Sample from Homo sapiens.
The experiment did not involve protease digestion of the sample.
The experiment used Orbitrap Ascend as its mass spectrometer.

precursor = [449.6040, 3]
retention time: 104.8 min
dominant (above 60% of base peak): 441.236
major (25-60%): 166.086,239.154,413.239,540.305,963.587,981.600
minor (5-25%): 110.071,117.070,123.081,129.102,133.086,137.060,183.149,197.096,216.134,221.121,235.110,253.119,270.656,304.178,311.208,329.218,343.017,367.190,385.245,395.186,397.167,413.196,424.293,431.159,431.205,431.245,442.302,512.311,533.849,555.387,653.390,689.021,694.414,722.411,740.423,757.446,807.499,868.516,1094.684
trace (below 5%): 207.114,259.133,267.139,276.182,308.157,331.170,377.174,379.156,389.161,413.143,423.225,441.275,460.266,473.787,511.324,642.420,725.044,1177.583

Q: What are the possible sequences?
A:
1) RFHVLSKLLSF (high, 99%)

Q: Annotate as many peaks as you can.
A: 441.236 b3; 963.587 b8-H2O; 413.239 a3; 540.305 b4; 981.600 b8; 166.086 y1; 868.516 b7; 694.414 y6; 653.390 b5; 253.119 y2; 740.423 b6; 221.121 b3++; 442.302 int. LSKL; 807.499 y7; 512.311 a4; 722.411 b6-H2O; 304.178 b2; 216.134 int. SK; 1094.684 b9; 311.208 int. LSK-H2O; 329.218 int. LSK; 270.656 b4++; 110.071 immonium H; 235.110 y2-H2O; 423.225 b3-H2O; 276.182 a2

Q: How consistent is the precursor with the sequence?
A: Theory gives m/z 449.6030; the error is then +2.3 ppm.

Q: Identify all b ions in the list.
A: b2, b3, b4, b5, b6, b7, b8 and b9.